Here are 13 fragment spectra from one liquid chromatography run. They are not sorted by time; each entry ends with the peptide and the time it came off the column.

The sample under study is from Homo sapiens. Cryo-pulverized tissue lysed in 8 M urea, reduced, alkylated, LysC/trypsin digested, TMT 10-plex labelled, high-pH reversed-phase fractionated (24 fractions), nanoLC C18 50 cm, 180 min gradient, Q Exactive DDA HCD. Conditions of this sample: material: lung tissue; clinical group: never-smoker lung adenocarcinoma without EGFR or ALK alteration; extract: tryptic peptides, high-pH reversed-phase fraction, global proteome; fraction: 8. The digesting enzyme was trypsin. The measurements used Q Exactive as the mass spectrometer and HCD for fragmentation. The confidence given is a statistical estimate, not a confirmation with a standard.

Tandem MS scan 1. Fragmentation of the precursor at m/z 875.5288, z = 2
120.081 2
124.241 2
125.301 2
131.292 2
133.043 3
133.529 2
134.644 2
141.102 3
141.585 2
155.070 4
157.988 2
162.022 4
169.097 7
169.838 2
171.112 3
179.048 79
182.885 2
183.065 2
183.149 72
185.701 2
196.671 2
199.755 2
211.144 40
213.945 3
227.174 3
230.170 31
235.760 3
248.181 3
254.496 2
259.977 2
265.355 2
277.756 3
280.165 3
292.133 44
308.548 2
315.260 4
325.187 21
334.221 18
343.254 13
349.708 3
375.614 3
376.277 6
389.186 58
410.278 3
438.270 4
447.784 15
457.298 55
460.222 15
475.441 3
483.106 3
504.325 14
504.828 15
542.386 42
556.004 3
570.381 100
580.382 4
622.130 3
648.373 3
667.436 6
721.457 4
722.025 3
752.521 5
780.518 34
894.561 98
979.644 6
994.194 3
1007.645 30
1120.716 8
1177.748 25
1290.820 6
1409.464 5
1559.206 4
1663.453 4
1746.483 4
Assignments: y(1) +C[Carbamidomethyl] at 179.05, y(2) +L at 292.13, y(3) +P at 389.19, y(4) +A at 460.22, b(1) +[TMT6plex]-L at 343.25, b(2) +N at 457.30, b(3) +L at 570.38, b(4) +P at 667.44, b(5) +I at 780.52, b(6) +N at 894.56, b(7) +I at 1007.65, b(9) +IG at 1177.75, a(1) at 315.26, a(3) at 542.39, a(5) at 752.52, a(7) at 979.64, AP-28 internal at 141.10, AP internal at 169.10, IG internal at 171.11, LP-28 internal at 183.15, LP internal at 211.14, II internal at 227.17, NLP internal at 325.19, NLPI internal at 438.27, imm. C(cam) at 133.04, intact tag at 230.17
Top candidate: [TMT6plex]-LNLPINIIGLAPLC[Carbamidomethyl]
How sure: very strong
Close rivals: none in contention
RT (min): 181.6

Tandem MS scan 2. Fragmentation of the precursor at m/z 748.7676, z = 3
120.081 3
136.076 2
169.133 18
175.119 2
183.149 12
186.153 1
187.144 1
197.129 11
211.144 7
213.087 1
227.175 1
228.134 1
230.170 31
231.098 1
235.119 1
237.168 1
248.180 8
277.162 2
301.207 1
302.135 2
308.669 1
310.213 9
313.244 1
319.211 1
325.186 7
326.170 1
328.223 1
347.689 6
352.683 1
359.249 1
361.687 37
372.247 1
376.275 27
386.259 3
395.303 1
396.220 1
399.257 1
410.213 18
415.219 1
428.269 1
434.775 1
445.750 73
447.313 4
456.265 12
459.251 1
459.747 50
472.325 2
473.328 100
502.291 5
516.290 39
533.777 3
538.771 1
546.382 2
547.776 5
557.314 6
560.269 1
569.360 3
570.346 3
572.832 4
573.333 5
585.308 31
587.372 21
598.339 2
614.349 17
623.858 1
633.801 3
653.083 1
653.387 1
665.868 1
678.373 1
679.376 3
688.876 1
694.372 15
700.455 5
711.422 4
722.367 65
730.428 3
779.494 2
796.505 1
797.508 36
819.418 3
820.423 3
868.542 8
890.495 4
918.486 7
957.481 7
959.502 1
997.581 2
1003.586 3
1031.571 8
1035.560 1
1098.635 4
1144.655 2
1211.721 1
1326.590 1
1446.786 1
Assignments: y(1) +K[TMT6plex] at 376.28, y(2) +P at 473.33, y(2)^2 at 237.17, y(3) +N at 587.37, y(4) +L at 700.46, y(5) +P at 797.51, y(5)^2 at 399.26, y(6) +A at 868.54, y(6)^2 at 434.78, y(7) +E at 997.58, y(8) +T at 1098.64, y(9) +L at 1211.72, b(2) +[TMT6plex]-PE at 456.27, b(3) +E at 585.31, b(4) +H at 722.37, b(4)^2 at 361.69, b(5) +P at 819.42, b(5)^2 at 410.21, y(1)-17 at 359.25, y(3)-18 at 569.36, y(3)-17 at 570.35, b(4)-18^2 at 352.68, a(2) at 428.27, a(3) at 557.31, a(4) at 694.37, PL-28 internal at 183.15, PL internal at 211.14, TE-18 internal at 213.09, LL internal at 227.18, LN internal at 228.13, TE internal at 231.10, HP internal at 235.12, TEA internal at 302.14, TLL-18 internal at 310.21, PLN internal at 325.19, TLL internal at 328.22, LTEA internal at 415.22, intact tag at 230.17
Top candidate: [TMT6plex]-PEEHPTLLTEAPLNPK[TMT6plex]
How sure: strong
Close rivals: none in contention
RT (min): 141.3

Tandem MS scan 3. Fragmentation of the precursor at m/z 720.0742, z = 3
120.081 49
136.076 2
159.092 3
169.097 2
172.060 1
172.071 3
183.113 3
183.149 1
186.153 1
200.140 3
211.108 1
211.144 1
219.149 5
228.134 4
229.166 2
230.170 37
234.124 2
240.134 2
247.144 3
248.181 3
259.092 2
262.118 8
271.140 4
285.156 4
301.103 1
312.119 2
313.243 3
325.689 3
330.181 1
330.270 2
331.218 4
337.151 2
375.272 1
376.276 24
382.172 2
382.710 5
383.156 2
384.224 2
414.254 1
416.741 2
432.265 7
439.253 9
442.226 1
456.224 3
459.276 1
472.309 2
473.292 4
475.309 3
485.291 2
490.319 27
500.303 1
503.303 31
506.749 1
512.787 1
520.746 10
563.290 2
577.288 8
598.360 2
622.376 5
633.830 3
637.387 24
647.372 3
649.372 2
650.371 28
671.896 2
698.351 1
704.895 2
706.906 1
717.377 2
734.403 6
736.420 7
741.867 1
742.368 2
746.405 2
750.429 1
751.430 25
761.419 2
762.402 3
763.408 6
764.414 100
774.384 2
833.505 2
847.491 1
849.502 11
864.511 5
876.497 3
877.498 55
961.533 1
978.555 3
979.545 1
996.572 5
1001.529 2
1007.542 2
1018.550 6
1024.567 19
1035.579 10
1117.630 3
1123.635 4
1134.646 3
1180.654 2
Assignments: y(1) +K[TMT6plex] at 376.28, y(2) +N at 490.32, y(3) +F at 637.39, y(4) +N at 751.43, y(5) +L at 864.51, y(6) +N at 978.56, y(7) +G at 1035.58, y(8) +V at 1134.65, b(1) +[TMT6plex]-T at 331.22, b(2) +T at 432.27, b(3) +A at 503.30, b(4) +F at 650.37, b(5) +N at 764.41, b(6) +L at 877.50, b(7) +F at 1024.57, b(8) +V at 1123.64, b(9) +G at 1180.65, y(2)-18 at 472.31, y(2)-17 at 473.29, y(4)-17 at 734.40, y(5)-17 at 847.49, y(6)-17 at 961.53, y(7)-17 at 1018.55, y(8)-17 at 1117.63, b(2)-18 at 414.25, b(3)-18 at 485.29, b(5)-18 at 746.41, b(7)-17 at 1007.54, a(3) at 475.31, a(4) at 622.38, a(5) at 736.42, a(6) at 849.50, a(7) at 996.57, GN internal at 172.07, NL-28 internal at 200.14, FV-28 internal at 219.15, NL internal at 228.13, FN-28 internal at 234.12, FV internal at 247.14, FN internal at 262.12, VGN internal at 271.14, GNL internal at 285.16, VGNL internal at 384.22, imm. F at 120.08, intact tag at 230.17
Top candidate: [TMT6plex]-TTAFNLFVGNLNFNK[TMT6plex]
How sure: very strong
Close rivals: none in contention
RT (min): 174.6

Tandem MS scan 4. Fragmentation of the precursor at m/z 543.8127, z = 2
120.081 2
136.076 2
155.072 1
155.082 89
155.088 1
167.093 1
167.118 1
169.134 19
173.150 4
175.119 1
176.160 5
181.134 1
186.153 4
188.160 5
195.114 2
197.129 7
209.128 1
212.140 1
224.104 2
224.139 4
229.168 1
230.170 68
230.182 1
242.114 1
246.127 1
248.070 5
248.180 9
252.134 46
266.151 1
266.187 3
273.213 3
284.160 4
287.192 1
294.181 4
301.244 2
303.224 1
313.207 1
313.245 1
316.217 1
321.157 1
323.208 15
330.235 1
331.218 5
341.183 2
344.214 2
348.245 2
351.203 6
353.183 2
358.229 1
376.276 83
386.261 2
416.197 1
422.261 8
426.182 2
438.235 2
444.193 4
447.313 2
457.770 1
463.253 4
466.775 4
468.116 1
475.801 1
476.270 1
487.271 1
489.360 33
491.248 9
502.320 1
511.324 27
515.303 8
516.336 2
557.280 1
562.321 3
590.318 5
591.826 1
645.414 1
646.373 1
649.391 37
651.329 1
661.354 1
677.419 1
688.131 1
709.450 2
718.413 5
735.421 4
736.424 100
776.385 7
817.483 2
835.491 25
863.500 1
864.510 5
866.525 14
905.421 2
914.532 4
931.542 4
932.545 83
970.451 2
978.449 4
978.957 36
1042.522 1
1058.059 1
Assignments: y(1) +K[TMT6plex] at 376.28, y(2) +I at 489.36, y(3) +C[Carbamidomethyl] at 649.39, y(4) +S at 736.42, y(5) +V at 835.49, y(6) +P at 932.55, y(6)^2 at 466.78, y(7)^2 +P at 515.30, b(2) +GP at 155.08, b(3) +P at 252.13, b(4) +V at 351.20, b(5) +S at 438.24, y(4)-18 at 718.41, y(5)-18 at 817.48, y(6)-18 at 914.53, y(6)-18^2 at 457.77, a(3) at 224.14, a(4) at 323.21, PP-28 internal at 167.12, PV-28 internal at 169.13, PP internal at 195.11, PV internal at 197.13, SC[Carbamidomethyl] internal at 248.07, PVS-18 internal at 266.15, PVS internal at 284.16, PPV internal at 294.18, PVSC[Carbamidomethyl] internal at 444.19, PVSC[Carbamidomethyl]I internal at 557.28, intact tag at 230.17
Top candidate: GPPVSC[Carbamidomethyl]IK[TMT6plex]
How sure: very strong
Close rivals: none in contention
RT (min): 98.4

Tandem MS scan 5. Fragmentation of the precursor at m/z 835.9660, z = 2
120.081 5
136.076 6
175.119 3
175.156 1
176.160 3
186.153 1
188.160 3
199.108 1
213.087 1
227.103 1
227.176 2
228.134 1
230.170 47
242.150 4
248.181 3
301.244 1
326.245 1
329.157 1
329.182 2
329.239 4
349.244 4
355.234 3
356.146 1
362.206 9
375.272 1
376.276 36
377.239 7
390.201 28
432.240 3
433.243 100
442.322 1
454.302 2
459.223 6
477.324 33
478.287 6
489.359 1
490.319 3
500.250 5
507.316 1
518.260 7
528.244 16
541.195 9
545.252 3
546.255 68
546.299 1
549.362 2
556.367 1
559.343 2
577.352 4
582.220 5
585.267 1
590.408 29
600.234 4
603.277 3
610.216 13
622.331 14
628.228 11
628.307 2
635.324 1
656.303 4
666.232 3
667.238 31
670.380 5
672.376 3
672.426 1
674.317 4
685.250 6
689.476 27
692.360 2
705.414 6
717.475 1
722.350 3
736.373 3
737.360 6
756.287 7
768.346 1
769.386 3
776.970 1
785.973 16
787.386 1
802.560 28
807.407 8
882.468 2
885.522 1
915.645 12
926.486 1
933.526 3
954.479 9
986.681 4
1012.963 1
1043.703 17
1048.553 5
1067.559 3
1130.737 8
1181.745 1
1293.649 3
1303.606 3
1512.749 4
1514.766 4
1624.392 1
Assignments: y(1) +K[TMT6plex] at 376.28, y(2) +T at 477.32, y(3) +L at 590.41, y(4) +V at 689.48, y(5) +I at 802.56, y(6) +I at 915.65, y(7) +A at 986.68, y(8) +G at 1043.70, y(9) +S at 1130.74, b(1) +[TMT6plex]-C[Carbamidomethyl] at 390.20, b(2) +C[Trioxidation] at 541.20, b(3) +S at 628.23, b(4) +G at 685.25, b(5) +A at 756.29, b(3)-18 at 610.22, b(4)-18 at 667.24, a(1) at 362.21, a(3) at 600.23, GAI internal at 242.15, IIV internal at 326.25, SGAI internal at 329.18, GAII internal at 355.23, intact tag at 230.17
Top candidate: [TMT6plex]-C[Carbamidomethyl]C[Trioxidation]SGAIIVLTK[TMT6plex]
How sure: strong
Close rivals: none in contention
RT (min): 164.7

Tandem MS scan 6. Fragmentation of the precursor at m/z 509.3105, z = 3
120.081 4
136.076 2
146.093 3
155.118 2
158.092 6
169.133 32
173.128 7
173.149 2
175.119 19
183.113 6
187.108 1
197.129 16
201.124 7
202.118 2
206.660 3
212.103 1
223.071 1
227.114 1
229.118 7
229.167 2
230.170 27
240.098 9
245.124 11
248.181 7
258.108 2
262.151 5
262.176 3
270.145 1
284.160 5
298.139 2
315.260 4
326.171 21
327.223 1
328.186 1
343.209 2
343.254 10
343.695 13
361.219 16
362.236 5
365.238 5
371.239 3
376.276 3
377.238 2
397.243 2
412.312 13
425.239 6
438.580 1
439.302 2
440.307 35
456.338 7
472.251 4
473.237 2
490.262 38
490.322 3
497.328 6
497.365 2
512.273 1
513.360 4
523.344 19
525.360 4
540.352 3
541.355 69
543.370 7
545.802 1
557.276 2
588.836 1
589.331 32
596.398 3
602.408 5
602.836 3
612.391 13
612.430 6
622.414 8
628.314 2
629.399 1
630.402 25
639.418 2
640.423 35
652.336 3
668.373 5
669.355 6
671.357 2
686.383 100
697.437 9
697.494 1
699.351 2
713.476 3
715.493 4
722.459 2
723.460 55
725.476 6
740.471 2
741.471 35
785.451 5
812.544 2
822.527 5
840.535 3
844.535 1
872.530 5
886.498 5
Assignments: y(1) +R at 175.12, y(2) +S at 262.15, y(3) +V at 361.22, y(4) +E at 490.26, y(5) +V at 589.33, y(6) +P at 686.38, y(6)^2 at 343.70, y(7) +V at 785.45, y(8) +T at 886.50, b(1) +[TMT6plex]-P at 327.22, b(2) +I at 440.31, b(3) +T at 541.36, b(4) +V at 640.42, b(5) +T at 741.47, b(6) +V at 840.54, y(1)-17 at 158.09, y(2)-17 at 245.12, y(3)-18 at 343.21, y(4)-18 at 472.25, y(4)-17 at 473.24, y(6)-18 at 668.37, y(6)-17 at 669.36, b(3)-18 at 523.34, b(4)-18 at 622.41, b(5)-18 at 723.46, b(6)-18 at 822.53, a(2) at 412.31, a(3) at 513.36, a(4) at 612.43, a(5) at 713.48, a(6) at 812.54, VP-28 internal at 169.13, TV-28 internal at 173.13, TV-18 internal at 183.11, VS internal at 187.11, VP internal at 197.13, TV internal at 201.12, VE internal at 229.12, PVE internal at 326.17, VEV internal at 328.19, VTVP internal at 397.24, VPVE internal at 425.24, PVEVS internal at 512.27, intact tag at 230.17
Top candidate: [TMT6plex]-PITVTVPVEVSR
How sure: very strong
Close rivals: none in contention
RT (min): 150.3

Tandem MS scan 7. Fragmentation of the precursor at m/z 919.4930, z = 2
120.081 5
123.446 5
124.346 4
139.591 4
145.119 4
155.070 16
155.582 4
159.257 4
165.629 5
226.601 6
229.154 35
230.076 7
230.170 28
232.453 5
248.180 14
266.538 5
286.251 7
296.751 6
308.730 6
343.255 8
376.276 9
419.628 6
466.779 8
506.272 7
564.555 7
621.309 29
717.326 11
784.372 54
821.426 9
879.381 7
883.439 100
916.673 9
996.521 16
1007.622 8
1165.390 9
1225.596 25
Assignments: y(2) +PI at 229.15, b(2) +[TMT6plex]-EF at 506.27, b(3) +D at 621.31, b(4) +Y at 784.37, b(5) +V at 883.44, b(6) +I at 996.52, b(8) +ND at 1225.60, ND internal at 230.08, imm. F at 120.08, intact tag at 230.17
Top candidate: [TMT6plex]-EFDYVINDLTAVPI
How sure: very strong
Close rivals: none in contention
RT (min): 181.2

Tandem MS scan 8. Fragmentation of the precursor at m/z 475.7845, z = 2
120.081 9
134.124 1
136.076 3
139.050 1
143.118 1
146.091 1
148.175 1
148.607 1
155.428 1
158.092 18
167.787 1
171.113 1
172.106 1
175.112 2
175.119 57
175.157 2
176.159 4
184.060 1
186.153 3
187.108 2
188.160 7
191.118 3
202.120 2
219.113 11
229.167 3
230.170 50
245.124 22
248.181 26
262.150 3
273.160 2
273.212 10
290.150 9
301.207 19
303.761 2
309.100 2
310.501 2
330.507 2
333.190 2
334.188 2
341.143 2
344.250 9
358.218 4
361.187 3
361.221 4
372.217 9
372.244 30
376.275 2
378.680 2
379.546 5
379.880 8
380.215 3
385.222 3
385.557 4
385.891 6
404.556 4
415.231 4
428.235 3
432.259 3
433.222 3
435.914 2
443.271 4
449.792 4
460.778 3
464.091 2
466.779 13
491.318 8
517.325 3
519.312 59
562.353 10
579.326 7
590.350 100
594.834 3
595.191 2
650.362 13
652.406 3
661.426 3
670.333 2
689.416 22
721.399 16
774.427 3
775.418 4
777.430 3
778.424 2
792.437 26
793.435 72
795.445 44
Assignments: y(1) +R at 175.12, y(2) +S at 262.15, y(3) +V at 361.22, y(4) +A at 432.26, y(5) +F at 579.33, y(6) +A at 650.36, b(1) +[TMT6plex]-A at 301.21, b(2) +A at 372.24, b(3) +F at 519.31, b(4) +A at 590.35, b(5) +V at 689.42, y(1)-17 at 158.09, y(2)-17 at 245.12, y(4)-17 at 415.23, a(1) at 273.21, a(2) at 344.25, a(3) at 491.32, a(4) at 562.35, a(5) at 661.43, precursor-18^2 at 466.78, AV-28 internal at 143.12, AV internal at 171.11, VS internal at 187.11, AF-28 internal at 191.12, AF internal at 219.11, AFA internal at 290.15, imm. F at 120.08, intact tag at 230.17
Top candidate: [TMT6plex]-AAFAVSR
How sure: very strong
Close rivals: none in contention
RT (min): 105.8

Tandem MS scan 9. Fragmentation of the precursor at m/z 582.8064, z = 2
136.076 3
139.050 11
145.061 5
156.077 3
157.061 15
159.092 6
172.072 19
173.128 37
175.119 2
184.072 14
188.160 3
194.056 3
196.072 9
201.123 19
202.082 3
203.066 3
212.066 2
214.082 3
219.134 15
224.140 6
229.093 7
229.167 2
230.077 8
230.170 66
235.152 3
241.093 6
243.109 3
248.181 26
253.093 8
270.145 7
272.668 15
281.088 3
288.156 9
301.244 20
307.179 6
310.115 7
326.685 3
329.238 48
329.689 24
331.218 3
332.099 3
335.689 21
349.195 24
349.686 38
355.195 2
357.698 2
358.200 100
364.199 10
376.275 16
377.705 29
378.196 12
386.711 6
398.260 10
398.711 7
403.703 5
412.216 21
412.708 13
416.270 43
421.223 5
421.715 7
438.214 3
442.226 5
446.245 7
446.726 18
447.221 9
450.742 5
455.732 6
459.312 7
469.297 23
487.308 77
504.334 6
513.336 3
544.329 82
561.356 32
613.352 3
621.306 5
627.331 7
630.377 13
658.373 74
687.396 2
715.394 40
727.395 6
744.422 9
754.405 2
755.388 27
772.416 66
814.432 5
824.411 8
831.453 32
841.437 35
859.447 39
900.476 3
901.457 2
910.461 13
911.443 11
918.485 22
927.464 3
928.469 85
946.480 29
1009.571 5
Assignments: y(2) +LS at 219.13, b(1) +[TMT6plex]-V at 329.24, b(2) +S at 416.27, b(3) +A at 487.31, b(4) +G at 544.33, b(5) +N at 658.37, b(6) +G at 715.39, b(7) +G at 772.42, b(8) +S at 859.45, b(9) +S at 946.48, y(2)-18 at 201.12, y(3)-18 at 288.16, b(2)-18 at 398.26, b(3)-18 at 469.30, b(7)-18 at 754.41, b(7)-17 at 755.39, b(8)-18 at 841.44, b(9)-18 at 928.47, a(1) at 301.24, a(3) at 459.31, a(5) at 630.38, a(6) at 687.40, a(7) at 744.42, a(8) at 831.45, a(9) at 918.49, GS internal at 145.06, GN internal at 172.07, GGS-18 internal at 184.07, GGS internal at 202.08, GNG internal at 229.09, AGN internal at 243.11, intact tag at 230.17
Top candidate: [TMT6plex]-VSAGNGGSSLS
How sure: very strong
Close rivals: none in contention
RT (min): 104.4

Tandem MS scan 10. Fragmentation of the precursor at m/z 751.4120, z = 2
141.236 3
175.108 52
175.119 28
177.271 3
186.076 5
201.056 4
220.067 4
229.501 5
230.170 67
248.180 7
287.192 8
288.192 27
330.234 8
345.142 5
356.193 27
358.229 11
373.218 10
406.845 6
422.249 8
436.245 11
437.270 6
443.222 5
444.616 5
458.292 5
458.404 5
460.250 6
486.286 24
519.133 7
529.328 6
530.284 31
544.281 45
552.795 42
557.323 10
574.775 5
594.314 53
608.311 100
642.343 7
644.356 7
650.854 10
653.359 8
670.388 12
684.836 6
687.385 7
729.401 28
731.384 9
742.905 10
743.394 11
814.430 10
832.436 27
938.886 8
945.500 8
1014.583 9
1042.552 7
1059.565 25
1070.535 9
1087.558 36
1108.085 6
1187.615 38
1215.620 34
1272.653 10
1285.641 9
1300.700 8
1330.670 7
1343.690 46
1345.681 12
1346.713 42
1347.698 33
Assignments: y(1) +R at 175.12, y(3) +PT at 373.22, y(4) +S at 460.25, y(6) +PL at 670.39, y(9) +SST at 945.50, y(12) +AQA at 1215.62, b(1) +[TMT6plex]-G at 287.19, b(2) +A at 358.23, b(3) +Q at 486.29, b(4) +A at 557.32, b(5) +S at 644.36, b(6) +S at 731.38, b(7) +T at 832.44, y(3)-17 at 356.19, y(4)-17 at 443.22, y(6)-17 at 653.36, b(7)-18 at 814.43, a(2) at 330.23, a(3) at 458.29, a(4) at 529.33, precursor-17^2 at 742.91, intact tag at 230.17
Top candidate: [TMT6plex]-GAQASSTPLSPTR
How sure: very strong
Close rivals: none in contention
RT (min): 94.8

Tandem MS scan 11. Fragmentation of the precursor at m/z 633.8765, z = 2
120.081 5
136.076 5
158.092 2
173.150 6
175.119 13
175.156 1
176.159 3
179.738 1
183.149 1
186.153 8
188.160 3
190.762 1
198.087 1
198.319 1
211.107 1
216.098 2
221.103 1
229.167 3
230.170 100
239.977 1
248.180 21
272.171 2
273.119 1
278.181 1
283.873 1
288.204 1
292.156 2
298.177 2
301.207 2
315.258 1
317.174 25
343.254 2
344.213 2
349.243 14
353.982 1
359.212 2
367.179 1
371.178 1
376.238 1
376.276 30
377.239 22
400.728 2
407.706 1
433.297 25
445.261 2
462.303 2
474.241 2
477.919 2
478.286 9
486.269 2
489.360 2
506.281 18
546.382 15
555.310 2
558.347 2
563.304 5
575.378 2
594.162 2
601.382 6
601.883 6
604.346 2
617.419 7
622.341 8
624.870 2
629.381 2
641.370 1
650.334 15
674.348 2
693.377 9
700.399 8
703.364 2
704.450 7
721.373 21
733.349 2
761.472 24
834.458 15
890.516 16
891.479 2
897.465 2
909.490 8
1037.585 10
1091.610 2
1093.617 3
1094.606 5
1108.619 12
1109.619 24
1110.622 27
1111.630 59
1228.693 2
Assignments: y(1) +K[TMT6plex] at 376.28, y(2) +G at 433.30, y(3) +L at 546.38, y(4) +A at 617.42, y(5) +S at 704.45, y(6) +G at 761.47, y(7) +E at 890.52, b(1) +[TMT6plex]-F at 377.24, b(2) +E at 506.28, b(3) +G at 563.30, b(4) +S at 650.33, b(5) +A at 721.37, b(6) +L at 834.46, b(7) +G at 891.48, y(5)-17^2 at 344.21, b(5)-18 at 703.36, a(1) at 349.24, a(2) at 478.29, a(4) at 622.34, a(5) at 693.38, precursor-18^2 at 624.87, GSA-18 internal at 198.09, GSA internal at 216.10, imm. F at 120.08, intact tag at 230.17
Top candidate: [TMT6plex]-FEGSALGK[TMT6plex]
How sure: very strong
Close rivals: none in contention
RT (min): 128.6

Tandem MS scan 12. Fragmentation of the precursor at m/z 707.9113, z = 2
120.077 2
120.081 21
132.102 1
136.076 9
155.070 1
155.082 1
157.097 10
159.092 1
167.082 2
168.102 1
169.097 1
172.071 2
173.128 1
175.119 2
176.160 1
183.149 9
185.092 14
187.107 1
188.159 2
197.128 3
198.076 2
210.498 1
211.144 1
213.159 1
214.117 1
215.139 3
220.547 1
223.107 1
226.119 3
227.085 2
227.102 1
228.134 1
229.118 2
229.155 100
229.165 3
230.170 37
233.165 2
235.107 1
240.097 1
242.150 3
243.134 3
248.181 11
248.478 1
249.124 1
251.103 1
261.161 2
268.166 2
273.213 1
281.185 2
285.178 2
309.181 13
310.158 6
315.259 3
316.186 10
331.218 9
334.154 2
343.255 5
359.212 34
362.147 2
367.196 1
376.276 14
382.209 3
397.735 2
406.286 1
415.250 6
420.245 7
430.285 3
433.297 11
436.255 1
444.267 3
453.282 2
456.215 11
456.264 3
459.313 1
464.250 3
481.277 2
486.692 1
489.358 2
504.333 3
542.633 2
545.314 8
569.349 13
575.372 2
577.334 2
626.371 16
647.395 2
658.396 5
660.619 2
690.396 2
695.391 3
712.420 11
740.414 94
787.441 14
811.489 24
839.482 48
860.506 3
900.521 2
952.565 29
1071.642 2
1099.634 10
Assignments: y(1) +I at 132.10, y(2) +P at 229.16, y(3) +S at 316.19, b(1) +[TMT6plex]-E at 359.21, b(2) +P at 456.26, b(3) +L at 569.35, b(4) +G at 626.37, b(5) +N at 740.41, b(6) +V at 839.48, b(7) +L at 952.57, b(8) +F at 1099.63, y(2)-18 at 211.14, a(1) at 331.22, a(5) at 712.42, a(6) at 811.49, a(8) at 1071.64, SP-28 internal at 157.10, SP-18 internal at 167.08, GN internal at 172.07, SP internal at 185.09, VL internal at 213.16, NV internal at 214.12, LF-28 internal at 233.17, FS internal at 235.11, LF internal at 261.16, PLG internal at 268.17, PLGN internal at 382.21, PLGNV internal at 481.28, imm. F at 120.08, intact tag at 230.17
Top candidate: [TMT6plex]-EPLGNVLFSPI
How sure: very strong
Close rivals: none in contention
RT (min): 180.5

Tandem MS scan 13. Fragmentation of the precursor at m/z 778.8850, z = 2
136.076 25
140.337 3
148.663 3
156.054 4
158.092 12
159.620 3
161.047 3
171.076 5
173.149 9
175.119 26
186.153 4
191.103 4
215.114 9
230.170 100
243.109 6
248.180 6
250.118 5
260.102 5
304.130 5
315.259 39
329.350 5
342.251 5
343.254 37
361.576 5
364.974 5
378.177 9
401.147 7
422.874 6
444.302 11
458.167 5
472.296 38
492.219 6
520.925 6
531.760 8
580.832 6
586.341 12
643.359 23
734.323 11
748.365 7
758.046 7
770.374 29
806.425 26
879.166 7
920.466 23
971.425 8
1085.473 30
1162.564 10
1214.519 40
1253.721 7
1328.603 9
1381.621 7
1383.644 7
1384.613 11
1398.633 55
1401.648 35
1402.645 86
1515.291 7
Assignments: y(1) +R at 175.12, y(8) at 971.43, y(9) +N at 1085.47, y(10) +E at 1214.52, b(1) +[TMT6plex]-L at 343.25, b(2) +E at 472.30, b(3) +N at 586.34, b(4) +G at 643.36, b(5) +Y at 806.43, b(6) +N at 920.47, b(8) +QN at 1162.56, y(1)-17 at 158.09, y(2)-17 at 215.11, y(3)-17 at 378.18, y(4)-17 at 492.22, y(6)-17 at 734.32, a(1) at 315.26, a(2) at 444.30, precursor-17^2 at 770.37, NQ internal at 243.11, imm. Y at 136.08, intact tag at 230.17
Top candidate: [TMT6plex]-LENGYNQNYGR
How sure: very strong
Close rivals: none in contention
RT (min): 106.5